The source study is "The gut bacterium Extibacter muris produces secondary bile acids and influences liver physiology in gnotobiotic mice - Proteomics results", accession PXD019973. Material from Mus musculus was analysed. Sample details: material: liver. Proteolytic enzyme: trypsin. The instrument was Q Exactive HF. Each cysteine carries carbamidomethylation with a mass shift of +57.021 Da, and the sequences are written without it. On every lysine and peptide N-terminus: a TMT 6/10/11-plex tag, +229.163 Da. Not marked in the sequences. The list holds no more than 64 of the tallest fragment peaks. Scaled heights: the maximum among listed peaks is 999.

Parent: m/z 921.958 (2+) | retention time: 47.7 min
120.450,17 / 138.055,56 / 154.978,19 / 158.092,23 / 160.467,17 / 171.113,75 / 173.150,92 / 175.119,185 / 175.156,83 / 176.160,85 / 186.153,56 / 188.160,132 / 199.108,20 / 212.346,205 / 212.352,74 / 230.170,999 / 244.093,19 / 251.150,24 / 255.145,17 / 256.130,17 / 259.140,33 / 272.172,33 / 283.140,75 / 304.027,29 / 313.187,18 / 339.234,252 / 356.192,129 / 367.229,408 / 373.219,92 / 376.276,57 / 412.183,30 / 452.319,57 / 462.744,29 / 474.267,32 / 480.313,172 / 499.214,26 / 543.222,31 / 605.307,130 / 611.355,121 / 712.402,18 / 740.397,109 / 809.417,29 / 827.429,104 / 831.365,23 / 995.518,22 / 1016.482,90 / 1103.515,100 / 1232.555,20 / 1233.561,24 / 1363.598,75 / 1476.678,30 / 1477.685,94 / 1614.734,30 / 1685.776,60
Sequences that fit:
- HLMESPANEMTPTR	near certain
Modified residues: only the fixed ones
Formula: C74[13C]4H128N21[15N]O25S2
Theoretical neutral mass: 1841.8967 Da
Share of listed intensity explained: 74%
Bond coverage: 10 of 13
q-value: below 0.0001
From protein: Cytosol aminopeptidase (Lap3, Q9CPY7)
Species: Mus musculus
Identified fragments: y1+ +R 175.119, y3+ +PT 373.219, y4+ +T 474.267, y5+ +M 605.307, y9+ 1016.482, y10+ +S 1103.515, y11+ +E 1232.555, y12+ +M 1363.598, y13+ +L 1476.678, b1+ +H 367.229, b2+ +L 480.313, b3+ +M 611.355, b4+ +E 740.397, b5+ +S 827.429, b7+ +PA 995.518, y1-NH3+ 158.092, y2-NH3+ 259.140, y3-NH3+ 356.192, y7-NH3+ 831.365, b5-H2O+ 809.417, a1+ 339.234, a2+ 452.319, a4+ 712.402, internal TP-CO 171.113, internal TP 199.108, internal NE 244.093, internal SPA 256.130, internal PAN 283.140, internal PANE 412.183, internal PANEM 543.222, cleaved tag 230.170, y11+ iso1 1233.561